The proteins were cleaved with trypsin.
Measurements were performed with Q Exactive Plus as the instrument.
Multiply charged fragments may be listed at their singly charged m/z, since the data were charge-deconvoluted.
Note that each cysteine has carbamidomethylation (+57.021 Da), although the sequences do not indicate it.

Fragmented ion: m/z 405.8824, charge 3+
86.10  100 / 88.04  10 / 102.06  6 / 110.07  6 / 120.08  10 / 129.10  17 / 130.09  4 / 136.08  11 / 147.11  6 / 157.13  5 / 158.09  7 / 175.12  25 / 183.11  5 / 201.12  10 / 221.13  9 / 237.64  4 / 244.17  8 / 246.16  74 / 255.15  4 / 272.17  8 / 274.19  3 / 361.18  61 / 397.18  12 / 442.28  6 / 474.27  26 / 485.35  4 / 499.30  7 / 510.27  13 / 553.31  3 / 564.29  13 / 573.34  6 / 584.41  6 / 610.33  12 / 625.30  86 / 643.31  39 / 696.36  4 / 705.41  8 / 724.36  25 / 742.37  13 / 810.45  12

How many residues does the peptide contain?
Peptide length = 10 residues.

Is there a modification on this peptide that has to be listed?
Modifications to report: none.

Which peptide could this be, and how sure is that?
EERLDVLDAR
Confidence: 0.99
Could also be: n/a

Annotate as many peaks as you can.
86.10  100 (imm. L/I) / 88.04  10 (imm. D) / 102.06  6 (a1) / 110.07  6 (?) / 120.08  10 (?) / 129.10  17 (?) / 130.09  4 (?) / 136.08  11 (?) / 147.11  6 (?) / 157.13  5 (?) / 158.09  7 (y1-NH3) / 175.12  25 (y1) / 183.11  5 (?) / 201.12  10 (?) / 221.13  9 (?) / 237.64  4 (y4^2+) / 244.17  8 (?) / 246.16  74 (y2) / 255.15  4 (?) / 272.17  8 (?) / 274.19  3 (?) / 361.18  61 (y3) / 397.18  12 (b3-H2O) / 442.28  6 (?) / 474.27  26 (y4) / 485.35  4 (?) / 499.30  7 (?) / 510.27  13 (b4-H2O) / 553.31  3 (?) / 564.29  13 (?) / 573.34  6 (y5) / 584.41  6 (?) / 610.33  12 (?) / 625.30  86 (b5-H2O) / 643.31  39 (b5) / 696.36  4 (?) / 705.41  8 (?) / 724.36  25 (b6-H2O) / 742.37  13 (b6) / 810.45  12 (?)